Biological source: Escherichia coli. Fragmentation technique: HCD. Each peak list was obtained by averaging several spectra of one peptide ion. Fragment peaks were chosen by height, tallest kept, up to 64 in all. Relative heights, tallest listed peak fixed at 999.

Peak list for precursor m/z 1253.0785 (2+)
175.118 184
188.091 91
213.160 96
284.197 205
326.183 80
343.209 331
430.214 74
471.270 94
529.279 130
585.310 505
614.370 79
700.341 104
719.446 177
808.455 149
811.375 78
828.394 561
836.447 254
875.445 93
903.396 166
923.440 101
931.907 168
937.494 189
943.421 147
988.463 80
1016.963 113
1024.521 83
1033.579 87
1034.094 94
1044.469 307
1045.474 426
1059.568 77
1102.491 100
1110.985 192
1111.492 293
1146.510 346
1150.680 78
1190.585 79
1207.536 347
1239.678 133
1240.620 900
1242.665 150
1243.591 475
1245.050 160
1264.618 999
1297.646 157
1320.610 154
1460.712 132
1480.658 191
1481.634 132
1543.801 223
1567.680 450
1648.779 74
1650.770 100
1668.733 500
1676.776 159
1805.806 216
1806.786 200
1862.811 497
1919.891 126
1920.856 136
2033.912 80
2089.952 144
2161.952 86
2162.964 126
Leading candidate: LVAMGGIGHTSC(cam)LYTDQ(deam)DNQPAR
Certainty: 85%
Runners-up: LVAMGGIGHTSC(cam)LYTDQDN(deam)QPAR (confidence 15%)
Mods: carbamidomethylation on C12 and deamidation on Q17; Share of listed intensity explained: 36%; Backbone bonds with an ion: 16 of 22; Protein's organism: Escherichia coli; Stretches of unproven order: L1-V2, M4-G5, I7-G8, C12-L13, T15-D16, P21-A22
Fragment assignments under the best match:
- y1, 175.12
- y3, 343.21
- y4, 471.27
- y5, 585.31
- y6, 700.34
- y9, 1045.47
- y12, 1481.63
- y15, 1806.79
- y18, 2033.91
- y20++, 1111.49
- b2, 213.16
- b3, 284.20
- b6, 529.28
- b9, 836.45
- b10, 937.49
- b11, 1024.52
- b13, 1297.65
- b14, 1460.71
- b16, 1676.78
- b17, 1805.81
- b17++, 903.40
- b18, 1920.86
- b20, 2162.96
- y3-NH3, 326.18
- y7-H2O, 811.38
- y20-H2O++, 1102.49
- a9, 808.46
- a16, 1648.78